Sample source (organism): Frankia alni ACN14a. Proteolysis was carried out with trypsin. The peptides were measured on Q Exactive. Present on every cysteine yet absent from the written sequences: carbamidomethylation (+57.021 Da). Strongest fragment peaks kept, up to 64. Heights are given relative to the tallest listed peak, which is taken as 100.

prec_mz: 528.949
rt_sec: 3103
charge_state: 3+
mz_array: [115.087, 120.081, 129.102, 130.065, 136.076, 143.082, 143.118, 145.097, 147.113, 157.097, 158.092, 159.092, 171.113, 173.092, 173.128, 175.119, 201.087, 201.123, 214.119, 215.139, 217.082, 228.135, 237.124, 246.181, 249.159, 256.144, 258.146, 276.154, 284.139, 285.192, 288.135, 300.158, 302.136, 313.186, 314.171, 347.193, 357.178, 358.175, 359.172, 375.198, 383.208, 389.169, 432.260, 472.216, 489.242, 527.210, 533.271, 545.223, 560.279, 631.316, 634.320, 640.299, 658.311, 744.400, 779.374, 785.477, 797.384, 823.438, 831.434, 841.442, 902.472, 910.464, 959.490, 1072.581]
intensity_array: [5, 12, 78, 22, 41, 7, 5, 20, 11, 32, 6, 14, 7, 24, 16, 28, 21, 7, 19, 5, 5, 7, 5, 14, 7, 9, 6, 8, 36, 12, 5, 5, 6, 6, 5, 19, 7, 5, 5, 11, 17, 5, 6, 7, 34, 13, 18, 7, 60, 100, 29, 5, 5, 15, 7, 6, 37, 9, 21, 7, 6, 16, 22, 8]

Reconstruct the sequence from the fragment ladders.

Precursor m/z 528.949, charge 3+, neutral mass 1583.825 Da.

Take water plus a proton (19.018) as the start and read the y series from the C-terminus:
y1 175.119: +156.101 = R
y3 375.198: +200.079 = a gap, perhaps A + E
y4 489.242: +114.044 = N
y5 560.279: +71.037 = A
y6 631.316: +71.037 = A
y7 744.400: +113.084 = L/I
y8 831.434: +87.034 = S
y9 902.472: +71.038 = A
y10 959.490: +57.018 = G
y11 1072.581: +113.091 = L/I
Gap from the last y ion to MH+: 512.25 = unidentified residues

From a start of one proton (1.007), the b ions read from the N-terminal end:
b? 157.097: +156.090 = a gap, perhaps R, or G + V
b? 214.119: +57.022 = G
b? 313.186: +99.067 = V
b? 841.442: +528.256 = unidentified residues

Joining the ladders at b 313.186 and y 1072.581: 200.07 = a gap, perhaps A + E

These steps get as far as [156.090]GV[200.07]LGASLAAN[200.079]R, leaving the gaps open. Read L as L or I.

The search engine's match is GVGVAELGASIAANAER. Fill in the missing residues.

The gap of 156.090 is GV, calculated 156.090.
The gap of 200.07 is AE, calculated 200.080.
The gap of 200.079 is AE, calculated 200.080.
Whole peptide: calculated 1583.827 Da, measured 1583.825.

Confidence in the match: near certain
Annotation:
175.119 → y1
375.198 → y3
489.242 → y4
560.279 → y5
631.316 → y6
744.400 → y7
831.434 → y8
902.472 → y9
959.490 → y10
1072.581 → y11
157.097 → b2
214.119 → b3
313.186 → b4
841.442 → b10
158.092 → y1-NH3
358.175 → y3-NH3
472.216 → y4-NH3
823.438 → b10-H2O
129.102 → a2
285.192 → a4
115.087 → int. AA-CO
143.082 → int. AA
143.118 → int. VA-CO
171.113 → int. VA
173.128 → int. SI-CO
201.087 → int. AE
201.123 → int. SI
228.135 → int. GVA
314.171 → int. AEL
357.178 → int. GVAE
Probable second peptide in the scan: TAESSSILYTWAEK/3 at m/z 529.26, with y1 147.113, b2 173.092, y2 276.154, b3 302.136, y3 347.193, b4 389.169, y4 533.271, y5 634.320, y6 797.384, y7 910.464